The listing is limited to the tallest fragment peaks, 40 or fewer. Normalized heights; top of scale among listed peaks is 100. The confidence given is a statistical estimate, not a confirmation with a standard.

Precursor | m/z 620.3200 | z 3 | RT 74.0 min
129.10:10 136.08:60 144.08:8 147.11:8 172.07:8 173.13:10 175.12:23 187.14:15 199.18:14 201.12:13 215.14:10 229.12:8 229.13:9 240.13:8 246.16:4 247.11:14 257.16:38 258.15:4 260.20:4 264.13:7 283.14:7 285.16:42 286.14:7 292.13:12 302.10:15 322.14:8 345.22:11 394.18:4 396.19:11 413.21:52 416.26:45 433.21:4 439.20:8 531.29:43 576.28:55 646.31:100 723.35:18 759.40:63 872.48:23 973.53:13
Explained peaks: y(1) +R 175.12 | y(2) +A 246.16 | y(3) +V 345.22 | y(4) +A 416.26 | y(5) +D 531.29 | y(6) +D 646.31 | y(7) +I 759.40 | y(8) +L 872.48 | y(9) +T 973.53 | b(1) +(+57.02)-N 172.07 | b(2) +L 285.16 | b(3) +Q 413.21 | b(4) +Y 576.28 | b(5) +F 723.35 | y(2)-NH3 229.13 | b(3)-NH3 396.19 | a(1) 144.08 | a(2) 257.16 | internal-TL-CO 187.14 | internal-ID-CO 201.12 | internal-TL 215.14 | internal-ID 229.12 | internal-QY-CO 264.13 | internal-DAV 286.14 | internal-QY 292.13 | internal-DDA 302.10 | internal-QYF 439.20 | imm. Y 136.08
What it could be:
  (+57.02)-NLQYFYTLIDDAVAR, probable
Chemical formula: C85H127N21O26
Precursor error: +6.5 ppm
Intensity explained: 88%
Bonds covered: 14 of 14
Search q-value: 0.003
Organism: Acetivibrio thermocellus

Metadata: Conditions of this sample: organism: SEM1b microbial consortium (Ruminiclostridium thermocellum, Coprothermobacter proteolyticus, Methanothermobacter thermautotrophicus and others); material: cells from culture; medium: spruce cellulose medium; time: 23 h. Protease: trypsin. Instrument: Q Exactive, HCD.